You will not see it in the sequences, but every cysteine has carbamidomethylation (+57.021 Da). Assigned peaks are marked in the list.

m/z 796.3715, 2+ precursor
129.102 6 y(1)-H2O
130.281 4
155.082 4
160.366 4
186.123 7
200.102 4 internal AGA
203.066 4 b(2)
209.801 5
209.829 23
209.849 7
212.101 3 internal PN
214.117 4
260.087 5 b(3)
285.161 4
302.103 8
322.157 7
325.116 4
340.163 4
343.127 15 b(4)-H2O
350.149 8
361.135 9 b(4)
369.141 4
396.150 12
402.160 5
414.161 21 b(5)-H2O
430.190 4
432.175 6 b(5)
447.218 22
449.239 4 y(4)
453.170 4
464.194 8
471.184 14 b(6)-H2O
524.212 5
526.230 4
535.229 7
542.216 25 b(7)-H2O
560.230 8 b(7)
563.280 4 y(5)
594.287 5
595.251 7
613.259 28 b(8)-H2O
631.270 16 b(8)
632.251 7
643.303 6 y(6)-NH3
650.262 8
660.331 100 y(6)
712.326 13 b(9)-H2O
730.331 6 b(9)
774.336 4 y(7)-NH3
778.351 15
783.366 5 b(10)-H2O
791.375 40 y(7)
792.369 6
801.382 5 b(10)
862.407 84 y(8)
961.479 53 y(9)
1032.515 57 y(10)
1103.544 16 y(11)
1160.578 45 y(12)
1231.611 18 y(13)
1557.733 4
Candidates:
1) SDGTAGAAVAMPNNSTK, 99%
Mods: none; Calculated monoisotopic mass: 1590.7308 Da; Mass error: -1.5 ppm; Bonds covered: 12 of 16; Source protein: Amino acid ABC transporter substrate-binding protein (BSQ50_11600, A0A3Q8CHY2); Taxon: Liquorilactobacillus nagelii; Order taken from the database: S1-D2, N14-K17

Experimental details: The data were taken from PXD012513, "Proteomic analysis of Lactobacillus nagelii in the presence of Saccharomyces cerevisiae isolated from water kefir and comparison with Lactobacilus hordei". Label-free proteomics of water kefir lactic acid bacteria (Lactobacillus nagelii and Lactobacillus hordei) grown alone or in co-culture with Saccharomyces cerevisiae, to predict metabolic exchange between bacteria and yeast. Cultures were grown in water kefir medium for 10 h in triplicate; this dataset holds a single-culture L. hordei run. The protein sample was treated with trypsin for digestion. Spectra were acquired by HCD fragmentation; the instrument was Q Exactive HF.